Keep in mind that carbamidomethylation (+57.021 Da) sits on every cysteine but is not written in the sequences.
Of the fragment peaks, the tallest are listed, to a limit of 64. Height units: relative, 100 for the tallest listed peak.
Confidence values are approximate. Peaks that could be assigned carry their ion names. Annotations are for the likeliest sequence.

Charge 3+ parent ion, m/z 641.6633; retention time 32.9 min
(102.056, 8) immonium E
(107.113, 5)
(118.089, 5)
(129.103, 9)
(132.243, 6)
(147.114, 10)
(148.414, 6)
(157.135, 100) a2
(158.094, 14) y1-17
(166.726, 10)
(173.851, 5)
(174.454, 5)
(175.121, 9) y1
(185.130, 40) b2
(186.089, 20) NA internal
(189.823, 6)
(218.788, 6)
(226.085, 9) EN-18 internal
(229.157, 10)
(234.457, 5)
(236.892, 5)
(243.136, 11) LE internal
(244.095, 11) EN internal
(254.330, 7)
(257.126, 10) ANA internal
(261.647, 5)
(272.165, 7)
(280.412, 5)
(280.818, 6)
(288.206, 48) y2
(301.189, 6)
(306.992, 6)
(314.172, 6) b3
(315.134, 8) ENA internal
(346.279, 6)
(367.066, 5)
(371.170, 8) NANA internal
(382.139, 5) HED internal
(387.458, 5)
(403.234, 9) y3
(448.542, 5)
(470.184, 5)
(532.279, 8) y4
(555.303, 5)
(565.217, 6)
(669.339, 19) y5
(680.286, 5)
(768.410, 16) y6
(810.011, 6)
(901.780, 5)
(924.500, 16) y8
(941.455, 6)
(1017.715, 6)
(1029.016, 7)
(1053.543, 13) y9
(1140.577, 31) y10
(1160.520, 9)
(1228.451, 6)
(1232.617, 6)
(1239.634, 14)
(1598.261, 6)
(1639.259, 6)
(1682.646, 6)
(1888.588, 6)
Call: ALENANAVSEGVVHEDLR (99%)
Molecular formula: C80H131N25O30 | Matched intensity: 61% | Taxon: Homo sapiens | Neutral mass: 1921.968 Da | Residues whose order the peaks leave open: A1-L2, N4-V8, G11-V12

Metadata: Taxon: Homo sapiens. Sample details: clinical group: histologically normal; time: adult; material: natural killer cells; extract: basic reversed-phase peptide fractionation; method: basic reversed-phase fractionation, LTQ Orbitrap Velos; fraction: 10. Fragmentation type: HCD.